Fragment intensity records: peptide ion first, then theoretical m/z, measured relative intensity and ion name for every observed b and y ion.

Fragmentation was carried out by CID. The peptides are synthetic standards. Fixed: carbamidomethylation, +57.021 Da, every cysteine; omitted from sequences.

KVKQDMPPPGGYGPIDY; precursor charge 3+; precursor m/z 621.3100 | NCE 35
* 182.081 <32> = y1
* 228.171 <7> = b2
* 297.108 <128> = y2
* 300.179 <4> = b5++
* 356.266 <3> = b3
* 365.699 <22> = b6++
* 410.192 <2> = y3
* 414.226 <12> = b7++
* 462.752 <12> = b8++
* 484.324 <8> = b4
* 507.245 <25> = y4
* 511.279 <13> = b9++
* 539.789 <23> = b10++
* 564.266 <37> = y5
* 568.300 <6> = b11++
* 599.351 <39> = b5
* 649.832 <47> = b12++
* 678.342 <80> = b13++
* 726.869 <25> = b14++
* 727.330 <31> = y6
* 730.392 <18> = b6
* 783.411 <938> = b15++
* 784.351 <141> = y7
* 817.880 <4> = y15++
* 827.444 <19> = b7
* 840.924 <1000> = b16++
* 841.373 <1000> = y8
* 867.414 <24> = y16++
* 924.497 <7> = b8
* 938.425 <4> = y9
* 1035.478 <3> = y10
* 1078.571 <2> = b10
* 1132.531 <13> = y11
* 1135.593 <1> = b11
* 1263.571 <1> = y12
* 1298.656 <1> = b12

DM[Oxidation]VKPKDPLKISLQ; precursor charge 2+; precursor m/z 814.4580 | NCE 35
* 260.160 <20> = y2
* 263.070 <84> = b2
* 347.193 <15> = y3
* 362.138 <118> = b3
* 415.707 <1> = b7++
* 457.271 <3> = y8++
* 460.277 <47> = y4
* 464.234 <2> = b8++
* 490.233 <37> = b4
* 520.776 <8> = b9++
* 521.319 <11> = y9++
* 569.845 <14> = y10++
* 584.823 <39> = b10++
* 587.286 <7> = b5
* 588.372 <61> = y5
* 633.893 <69> = y11++
* 641.365 <238> = b11++
* 683.427 <79> = y12++
* 684.881 <161> = b12++
* 701.456 <18> = y6
* 715.381 <75> = b6
* 741.423 <1000> = b13++
* 756.945 <274> = y13++
* 798.508 <581> = y7
* 830.408 <309> = b7
* 913.535 <66> = y8
* 927.460 <2> = b8
* 1040.544 <65> = b9
* 1041.630 <32> = y9
* 1138.683 <515> = y10
* 1168.639 <112> = b10
* 1266.778 <28> = y11
* 1281.724 <64> = b11
* 1365.846 <6> = y12
* 1368.755 <17> = b12
* 1481.840 <15> = b13

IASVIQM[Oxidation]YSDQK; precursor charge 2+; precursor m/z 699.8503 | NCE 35
* 272.160 <118> = b3
* 275.171 <177> = y2
* 371.229 <208> = b4
* 390.198 <303> = y3
* 458.197 <114> = y7++
* 477.230 <471> = y4
* 484.313 <185> = b5
* 514.740 <263> = y8++
* 564.274 <102> = y9++
* 607.790 <782> = y10++
* 612.372 <196> = b6
* 640.294 <357> = y5
* 643.308 <374> = y11++
* 759.407 <155> = b7
* 787.329 <558> = y6
* 915.388 <1000> = y7
* 922.470 <231> = b8
* 1009.502 <184> = b9
* 1028.472 <912> = y8
* 1124.529 <261> = b10
* 1127.540 <184> = y9
* 1214.572 <278> = y10
* 1252.588 <250> = b11
* 1285.609 <23> = y11

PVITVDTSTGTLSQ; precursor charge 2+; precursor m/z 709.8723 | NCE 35
* 197.128 <2> = b2
* 234.108 <345> = y2
* 310.213 <214> = b3
* 347.193 <133> = y3
* 411.260 <118> = b4
* 448.240 <95> = y4
* 505.262 <323> = y5
* 510.329 <467> = b5
* 606.309 <526> = y6
* 625.356 <383> = b6
* 693.341 <704> = y7
* 726.403 <309> = b7
* 794.389 <333> = y8
* 813.435 <371> = b8
* 909.416 <1000> = y9
* 914.483 <243> = b9
* 971.504 <129> = b10
* 1008.484 <115> = y10
* 1072.552 <343> = b11
* 1109.532 <470> = y11
* 1185.636 <647> = b12
* 1222.616 <22> = y12
* 1272.668 <690> = b13
* 1321.685 <1> = y13